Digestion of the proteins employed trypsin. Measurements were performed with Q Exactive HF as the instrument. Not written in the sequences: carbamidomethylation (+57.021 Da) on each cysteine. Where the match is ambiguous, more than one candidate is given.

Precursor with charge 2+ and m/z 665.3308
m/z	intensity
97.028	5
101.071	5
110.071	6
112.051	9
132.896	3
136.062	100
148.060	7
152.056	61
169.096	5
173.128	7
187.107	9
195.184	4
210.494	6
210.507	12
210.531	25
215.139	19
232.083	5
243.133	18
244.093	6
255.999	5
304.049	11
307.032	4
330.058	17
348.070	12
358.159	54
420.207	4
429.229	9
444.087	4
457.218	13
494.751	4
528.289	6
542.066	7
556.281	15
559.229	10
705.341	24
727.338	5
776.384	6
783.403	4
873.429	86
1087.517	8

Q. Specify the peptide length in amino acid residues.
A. Number of residues: 13.

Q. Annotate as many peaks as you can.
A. 215.14 = a2, 243.13 = b2, 358.16 = b3, 420.21 = y4, 705.34 = y7, 873.43 = y9, 1087.52 = y11

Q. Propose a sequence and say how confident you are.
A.
#1 IEDVPAPSTSADK (prob. 99%)

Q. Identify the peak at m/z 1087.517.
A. At m/z 1087.517 the ion is y11, which denotes the last 11 residues (DVPAPSTSADK), charge 1+.

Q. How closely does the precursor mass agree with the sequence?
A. Compared with the calculated m/z (665.3303), the error amounts to +0.8 ppm.